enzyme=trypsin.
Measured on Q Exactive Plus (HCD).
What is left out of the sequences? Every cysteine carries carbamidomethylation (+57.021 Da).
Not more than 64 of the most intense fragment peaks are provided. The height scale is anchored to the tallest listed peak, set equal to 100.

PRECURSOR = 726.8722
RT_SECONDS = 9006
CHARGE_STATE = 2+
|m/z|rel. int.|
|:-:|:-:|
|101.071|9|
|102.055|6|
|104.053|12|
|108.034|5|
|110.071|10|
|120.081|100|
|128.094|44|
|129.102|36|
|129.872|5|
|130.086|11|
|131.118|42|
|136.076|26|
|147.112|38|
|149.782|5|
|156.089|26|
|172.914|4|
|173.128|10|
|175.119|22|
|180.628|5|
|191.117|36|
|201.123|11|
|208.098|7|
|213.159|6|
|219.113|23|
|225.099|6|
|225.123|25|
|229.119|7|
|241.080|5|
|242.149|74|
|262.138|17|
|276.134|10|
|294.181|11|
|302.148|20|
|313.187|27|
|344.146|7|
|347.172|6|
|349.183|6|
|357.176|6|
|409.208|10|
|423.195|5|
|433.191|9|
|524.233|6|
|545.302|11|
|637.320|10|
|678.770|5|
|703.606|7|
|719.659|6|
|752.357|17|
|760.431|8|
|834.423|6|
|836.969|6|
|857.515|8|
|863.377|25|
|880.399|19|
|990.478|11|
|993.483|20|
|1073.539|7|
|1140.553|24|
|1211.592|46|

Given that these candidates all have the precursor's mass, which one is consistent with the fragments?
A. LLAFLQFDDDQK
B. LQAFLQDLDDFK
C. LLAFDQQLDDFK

The answer is LQAFLQDLDDFK, option B. Matched b and y ions: 1 for A, 11 for B and 5 for C.

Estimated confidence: confident
Peak identities:
ion	m/z
imm F	120.081
b2	242.149
y10	1211.592
y1	147.112
y1-H2O	129.102
internal AF-CO	191.117
b3	313.187
y7-NH3	863.377
b2-NH3	225.123
y9	1140.553
internal AF	219.113
y8	993.483
y7	880.399
internal DL-CO	201.123
y2	294.181
y1-NH3	130.086
y3	409.208
y5	637.320
imm Q	101.071
internal DLD	344.146
internal DL	229.119
y4	524.233
internal LQD	357.176
internal QAF	347.172